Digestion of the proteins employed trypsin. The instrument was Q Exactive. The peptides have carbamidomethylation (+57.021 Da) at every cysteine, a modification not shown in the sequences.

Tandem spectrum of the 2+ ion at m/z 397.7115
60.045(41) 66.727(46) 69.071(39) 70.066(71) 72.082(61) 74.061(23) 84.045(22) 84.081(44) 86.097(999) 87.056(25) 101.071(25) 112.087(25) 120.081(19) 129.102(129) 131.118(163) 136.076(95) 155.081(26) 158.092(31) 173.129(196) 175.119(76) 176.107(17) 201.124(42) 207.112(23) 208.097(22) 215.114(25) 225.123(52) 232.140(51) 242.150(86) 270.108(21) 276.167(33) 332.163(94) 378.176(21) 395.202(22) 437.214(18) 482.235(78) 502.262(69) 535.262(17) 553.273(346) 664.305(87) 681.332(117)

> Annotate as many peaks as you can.
mz,ion
175.119,y(1)
232.140,y(2)
395.202,y(3)
482.235,y(4)
553.273,y(5)
681.332,y(6)
242.150,b(2)
158.092,y(1)-NH3
215.114,y(2)-NH3
378.176,y(3)-NH3
535.262,y(5)-H2O
664.305,y(6)-NH3
332.163,y(6)-H2O^2+
225.123,b(2)-NH3
60.045,imm S
84.045,imm Q-NH3
86.097,imm L/I
101.071,imm Q
112.087,imm R-NH3
136.076,imm Y

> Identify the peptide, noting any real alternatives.
1) IQASYGR: 0.99

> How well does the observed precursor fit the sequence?
Since the calculated m/z is 397.7114, the error works out to +0.2 ppm.

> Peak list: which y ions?
y1, y2, y3, y4, y5 and y6.

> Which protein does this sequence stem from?
RNA polymerase sigma-70 region 2 domain-containing protein (MXAN_1510, Q1DC61), residues 46 to 52.

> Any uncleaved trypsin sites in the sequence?
There are none.